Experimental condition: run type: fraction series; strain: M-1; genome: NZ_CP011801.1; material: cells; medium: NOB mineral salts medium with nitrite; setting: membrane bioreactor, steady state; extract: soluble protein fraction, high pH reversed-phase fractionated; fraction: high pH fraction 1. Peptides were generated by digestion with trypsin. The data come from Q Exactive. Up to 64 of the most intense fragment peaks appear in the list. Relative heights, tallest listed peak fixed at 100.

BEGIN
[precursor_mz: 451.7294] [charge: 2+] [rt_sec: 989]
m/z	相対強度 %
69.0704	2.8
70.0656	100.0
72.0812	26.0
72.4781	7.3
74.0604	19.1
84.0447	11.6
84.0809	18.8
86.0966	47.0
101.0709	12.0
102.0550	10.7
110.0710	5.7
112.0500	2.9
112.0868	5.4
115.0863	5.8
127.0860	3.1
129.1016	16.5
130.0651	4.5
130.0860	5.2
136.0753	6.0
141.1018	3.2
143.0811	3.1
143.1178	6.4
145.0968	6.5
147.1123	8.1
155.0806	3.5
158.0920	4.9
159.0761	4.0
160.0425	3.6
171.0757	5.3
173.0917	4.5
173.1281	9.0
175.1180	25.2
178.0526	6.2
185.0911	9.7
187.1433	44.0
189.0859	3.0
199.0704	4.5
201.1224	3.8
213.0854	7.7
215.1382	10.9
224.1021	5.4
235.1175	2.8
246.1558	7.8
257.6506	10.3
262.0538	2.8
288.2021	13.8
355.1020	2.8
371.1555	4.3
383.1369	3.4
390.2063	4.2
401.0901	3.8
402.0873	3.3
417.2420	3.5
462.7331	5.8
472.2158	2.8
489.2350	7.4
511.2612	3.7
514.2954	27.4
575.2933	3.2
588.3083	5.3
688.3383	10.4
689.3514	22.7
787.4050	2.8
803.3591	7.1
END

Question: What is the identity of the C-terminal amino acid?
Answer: R = arginine.

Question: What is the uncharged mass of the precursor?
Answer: It is 901.444 Da, since (m/z − 1.00728) × 2 gives that value.

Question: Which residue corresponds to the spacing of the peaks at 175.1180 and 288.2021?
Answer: The gap is 113.0841, which matches leucine or isoleucine (L/I), residue mass 113.0841.

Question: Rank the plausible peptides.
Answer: {"ESATPELR": "95%"}

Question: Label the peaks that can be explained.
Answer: 70.0656 (P immonium), 74.0604 (T immonium), 84.0447 (E-H2O immonium), 86.0966 (L/I immonium), 102.0550 (a1), 112.0868 (R-NH3 immonium), 158.0920 (y1-NH3), 175.1180 (y1), 189.0859 (a2), 199.0704 (b2-H2O), 257.6506 (y4(2+)), 288.2021 (y2), 371.1555 (b4-H2O), 417.2420 (y3), 514.2954 (y4)